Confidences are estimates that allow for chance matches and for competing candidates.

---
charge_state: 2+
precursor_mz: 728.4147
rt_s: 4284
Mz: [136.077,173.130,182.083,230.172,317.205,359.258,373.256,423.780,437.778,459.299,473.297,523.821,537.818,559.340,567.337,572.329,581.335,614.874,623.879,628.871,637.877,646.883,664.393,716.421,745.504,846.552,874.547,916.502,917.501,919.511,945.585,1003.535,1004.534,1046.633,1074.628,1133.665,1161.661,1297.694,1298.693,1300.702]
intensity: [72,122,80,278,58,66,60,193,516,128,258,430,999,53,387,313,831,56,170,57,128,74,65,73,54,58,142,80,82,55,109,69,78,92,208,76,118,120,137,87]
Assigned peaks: y1 +Y (182.083); b1 +[+229.1629]-S (317.205); b3 +K[+229.1629]A (745.504); b4 +E (874.547); b4^2+ (437.778); b5 +A (945.585); b5^2+ (473.297); b6 +E (1074.628); b6^2+ (537.818); b7 +S (1161.661); b7^2+ (581.335); b8^2+ +L (637.877); b7-18^2+ (572.329); b8-18^2+ (628.871); a4 (846.552); a6 (1046.633); a7 (1133.665); imm Y (136.077); intact tag (230.172)
Sequences that fit:
1. [+229.1629]-SK[+229.1629]AEAESLY [99%]
Calculated mass: 1454.8023 Da; Explained intensity: 63%; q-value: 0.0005; Neutral mass: 1454.815 Da; Peptide ends: one end was not made by the enzyme; Residues the ladder does not order: K2-A3

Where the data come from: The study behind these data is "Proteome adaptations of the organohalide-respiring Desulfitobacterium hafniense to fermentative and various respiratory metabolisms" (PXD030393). The sample derives from Desulfitobacterium hafniense DCB-2. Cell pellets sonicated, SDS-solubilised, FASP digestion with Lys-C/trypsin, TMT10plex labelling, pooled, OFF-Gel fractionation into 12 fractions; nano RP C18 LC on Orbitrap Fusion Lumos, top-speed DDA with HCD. Sample details: strain: DCB-2; material: cells; extract: OFF-Gel peptide fraction; fraction: 02. Digestion: trypsin. Spectra were recorded on Orbitrap Fusion Lumos using HCD fragmentation.